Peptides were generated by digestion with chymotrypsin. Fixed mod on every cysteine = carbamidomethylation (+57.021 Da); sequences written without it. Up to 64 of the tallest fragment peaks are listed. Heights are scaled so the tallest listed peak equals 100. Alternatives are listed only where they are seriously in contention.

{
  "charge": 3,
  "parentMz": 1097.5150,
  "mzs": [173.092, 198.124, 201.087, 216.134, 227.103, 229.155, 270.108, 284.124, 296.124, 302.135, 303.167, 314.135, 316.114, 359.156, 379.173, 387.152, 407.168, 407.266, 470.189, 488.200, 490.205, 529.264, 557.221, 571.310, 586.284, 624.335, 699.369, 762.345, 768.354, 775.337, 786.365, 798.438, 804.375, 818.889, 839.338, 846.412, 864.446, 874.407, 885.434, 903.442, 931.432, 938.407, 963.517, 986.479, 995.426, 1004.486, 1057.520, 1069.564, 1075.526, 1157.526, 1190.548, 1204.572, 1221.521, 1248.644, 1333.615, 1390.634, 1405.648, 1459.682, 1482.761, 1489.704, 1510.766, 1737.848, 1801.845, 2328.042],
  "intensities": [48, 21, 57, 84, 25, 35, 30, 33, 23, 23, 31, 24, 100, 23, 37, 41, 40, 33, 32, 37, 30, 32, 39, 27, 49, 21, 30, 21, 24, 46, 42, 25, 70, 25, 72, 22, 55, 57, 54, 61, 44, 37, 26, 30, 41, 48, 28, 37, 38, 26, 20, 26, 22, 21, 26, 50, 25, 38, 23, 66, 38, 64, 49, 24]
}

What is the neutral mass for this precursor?
3289.523 Da, obtained as 3 × (m/z − 1.00728).

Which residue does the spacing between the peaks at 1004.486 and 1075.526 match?
The spacing of 71.040 matches alanine (A), whose residue mass is 71.037.

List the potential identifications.
AEDATSKTVTAEEGVPDGHM(ox)GLDVGPESSKIF (99%)

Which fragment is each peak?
{"y3": 407.266, "y8": 864.446, "y9": 963.517, "y12": 1248.644, "y17": 1801.845, "b2": 201.087, "b3": 316.114, "b4": 387.152, "b5": 488.200, "b8": 804.375, "b9": 903.442, "b10": 1004.486, "b11": 1075.526, "b12": 1204.572, "b13": 1333.615, "b14": 1390.634, "b15": 1489.704, "b23": 2328.042, "y17-64": 1737.848, "b5-18": 470.189, "b6-18": 557.221, "b8-18": 786.365, "b9-18": 885.434, "b10-18": 986.479, "b11-18": 1057.520, "b11-18^2+": 529.264, "a2": 173.092, "a4": 359.156, "internal SK-18": 198.124, "internal SK": 216.134, "internal PE": 227.103, "internal PDG": 270.108, "internal GPE": 284.124, "internal PES-18": 296.124, "internal TAE": 302.135, "internal SSK": 303.167, "internal PES": 314.135, "internal PDGH": 407.168}

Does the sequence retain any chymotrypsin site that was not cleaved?
Missed cleavage count: 1; located after L22.

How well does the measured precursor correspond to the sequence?
Calculated m/z: 1097.5172; error: -2.0 ppm.

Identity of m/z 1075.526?
m/z 1075.526 is identified as b11, representing the first 11 residues (AEDATSKTVTA), charge 1+.